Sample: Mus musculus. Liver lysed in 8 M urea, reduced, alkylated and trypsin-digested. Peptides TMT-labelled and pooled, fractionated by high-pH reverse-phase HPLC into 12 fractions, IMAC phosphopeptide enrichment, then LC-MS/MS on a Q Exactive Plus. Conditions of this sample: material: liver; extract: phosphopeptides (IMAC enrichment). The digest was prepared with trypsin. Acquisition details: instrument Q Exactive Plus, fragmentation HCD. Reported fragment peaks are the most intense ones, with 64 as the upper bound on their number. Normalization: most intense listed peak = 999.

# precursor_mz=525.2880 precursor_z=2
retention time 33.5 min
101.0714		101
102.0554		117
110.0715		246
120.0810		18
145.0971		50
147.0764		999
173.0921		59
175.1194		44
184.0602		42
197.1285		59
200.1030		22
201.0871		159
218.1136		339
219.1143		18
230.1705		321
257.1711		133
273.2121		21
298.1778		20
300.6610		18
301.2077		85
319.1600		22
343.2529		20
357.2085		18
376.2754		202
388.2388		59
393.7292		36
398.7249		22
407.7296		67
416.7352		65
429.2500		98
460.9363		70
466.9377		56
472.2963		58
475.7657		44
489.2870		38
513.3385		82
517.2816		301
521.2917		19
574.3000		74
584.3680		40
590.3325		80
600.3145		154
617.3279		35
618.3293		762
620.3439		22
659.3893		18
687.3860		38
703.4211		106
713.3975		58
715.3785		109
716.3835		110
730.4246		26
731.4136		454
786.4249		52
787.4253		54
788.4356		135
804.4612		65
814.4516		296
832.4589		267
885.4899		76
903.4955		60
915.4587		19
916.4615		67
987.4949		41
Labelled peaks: 147.0764 y1+, 218.1136 y2+, 319.1600 y3+, 301.2077 b1+, 388.2388 b2+, 517.2816 b3+, 618.3293 b4+, 731.4136 b5+, 832.4589 b6+, 903.4955 b7+, 200.1030 y2-H2O+, 201.0871 y2-NH3+, 600.3145 b4-H2O+, 713.3975 b5-H2O+, 814.4516 b6-H2O+, 885.4899 b7-H2O+, 273.2121 a1+, 489.2870 a3+, 590.3325 a4+, 703.4211 a5+, 804.4612 a6+, 145.0971 internal-TA-CO, 173.0921 internal-TA, 101.0714 imm Q, 102.0554 imm E, 230.1705 whole tag, 219.1143 y2+ M+1
Likeliest peptide: (tmt)-ASETLTAQ (prob. 99%)
Modifications: a TMT 6/10/11-plex tag on the N-terminus; Calculated mass: 1048.5603 Da; Precursor error: +1.0 ppm; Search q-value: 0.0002; From protein: Apolipoprotein A-I (Apoa1, Q00623); Species: Mus musculus; Neutral mass: 1048.561 Da; Order not fixed by the main ion series: none